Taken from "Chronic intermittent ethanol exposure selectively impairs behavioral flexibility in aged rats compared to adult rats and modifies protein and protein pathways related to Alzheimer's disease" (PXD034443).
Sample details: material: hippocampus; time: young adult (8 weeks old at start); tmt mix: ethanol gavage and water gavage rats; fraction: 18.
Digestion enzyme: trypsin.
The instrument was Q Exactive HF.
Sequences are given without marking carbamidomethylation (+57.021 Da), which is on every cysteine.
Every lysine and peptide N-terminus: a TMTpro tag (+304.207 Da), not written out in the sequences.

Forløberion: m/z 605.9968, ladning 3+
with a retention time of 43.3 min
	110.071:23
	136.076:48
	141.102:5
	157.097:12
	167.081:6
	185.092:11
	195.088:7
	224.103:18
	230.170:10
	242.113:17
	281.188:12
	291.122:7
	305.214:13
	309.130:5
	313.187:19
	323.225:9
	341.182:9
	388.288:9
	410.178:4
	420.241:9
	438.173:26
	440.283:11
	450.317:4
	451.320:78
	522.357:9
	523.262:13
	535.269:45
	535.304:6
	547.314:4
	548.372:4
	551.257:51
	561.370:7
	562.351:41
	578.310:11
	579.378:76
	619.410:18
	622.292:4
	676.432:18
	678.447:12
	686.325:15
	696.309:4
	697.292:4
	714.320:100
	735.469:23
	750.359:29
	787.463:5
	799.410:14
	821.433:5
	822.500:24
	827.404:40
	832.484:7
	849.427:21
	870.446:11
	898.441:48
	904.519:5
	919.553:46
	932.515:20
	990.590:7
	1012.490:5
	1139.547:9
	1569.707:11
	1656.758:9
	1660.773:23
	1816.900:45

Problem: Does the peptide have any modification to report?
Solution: Yes, it is modified: deamidation on N1.

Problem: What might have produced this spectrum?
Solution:
1) N(+0.98)GSGEVYQGPAK (firm)

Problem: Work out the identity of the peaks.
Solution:
  451.32 y1
  522.36 y2
  619.41 y3
  676.43 y4
  420.24 b1
  750.36 b5
  849.43 b6
  1012.49 b7
  787.46 y5-NH3
  821.43 a6
  136.08 imm(Y)
  305.21 whole tag

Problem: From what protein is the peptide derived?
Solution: Peroxisomal multifunctional enzyme type 2 (Hsd17b4, P97852), residues 669 to 680.